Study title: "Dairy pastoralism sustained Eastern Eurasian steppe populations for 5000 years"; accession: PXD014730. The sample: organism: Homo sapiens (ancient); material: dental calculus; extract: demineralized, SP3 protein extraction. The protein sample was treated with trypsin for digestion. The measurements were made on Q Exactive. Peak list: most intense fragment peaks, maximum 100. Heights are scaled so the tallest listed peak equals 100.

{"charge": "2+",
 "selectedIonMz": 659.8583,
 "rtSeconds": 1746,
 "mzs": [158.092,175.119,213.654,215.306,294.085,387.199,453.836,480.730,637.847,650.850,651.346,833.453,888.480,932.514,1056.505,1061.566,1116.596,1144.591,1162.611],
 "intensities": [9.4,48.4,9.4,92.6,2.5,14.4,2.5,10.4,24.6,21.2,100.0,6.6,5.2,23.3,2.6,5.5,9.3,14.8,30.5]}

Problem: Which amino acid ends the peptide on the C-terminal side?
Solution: R (arginine).

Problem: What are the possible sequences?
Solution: RTEVTLTSAGGAR (99%)

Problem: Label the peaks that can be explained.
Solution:
mz,ion
158.09,y1-NH3
175.12,y1
387.20,b3
650.85,precursor-H2O++
651.35,precursor-NH3++
833.45,y9
888.48,b8
932.51,y10
1061.57,y11
1116.60,a12
1144.59,b12
1162.61,y12